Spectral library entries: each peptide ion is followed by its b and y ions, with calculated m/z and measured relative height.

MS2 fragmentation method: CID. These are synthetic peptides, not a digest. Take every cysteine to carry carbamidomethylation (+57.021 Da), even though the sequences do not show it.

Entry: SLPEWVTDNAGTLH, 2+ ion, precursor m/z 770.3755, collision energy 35
269.161	1	y2
298.176	1	b3
364.172	1	y7²⁺
370.208	1	y3
427.219	2	b4
427.230	2	y4
498.267	1	y5
557.270	1	y10²⁺
612.310	2	y6
613.298	2	b5
621.791	1	y11²⁺
670.318	100	y12²⁺
712.366	3	b6
726.859	1	y13²⁺
727.337	4	y7
813.414	1	b7
828.385	11	y8
927.453	7	y9
928.441	3	b8
1042.484	1	b9
1113.521	5	b10
1113.532	5	y10
1170.543	1	b11
1242.575	1	y11
1271.590	1	b12
1339.628	2	y12
1384.674	1	b13

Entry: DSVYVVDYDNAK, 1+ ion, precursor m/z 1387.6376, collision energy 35
447.220	15	y4
465.198	6	b4
564.266	14	b5
610.283	77	y5
663.335	13	b6
725.310	58	y6
778.362	7	b7
824.378	49	y7
923.447	30	y8
941.425	12	b8
1056.452	5	b9
1086.510	37	y9
1170.495	6	b10
1185.579	6	y10
1241.532	50	b11
1272.611	100	y11

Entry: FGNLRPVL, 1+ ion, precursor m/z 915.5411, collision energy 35
319.140	15	b3
328.223	4	y3
432.224	9	b4
484.324	4	y4
588.325	100	b5
597.408	7	y5
685.378	2	b6
711.451	3	y6
768.473	3	y7
784.446	31	b7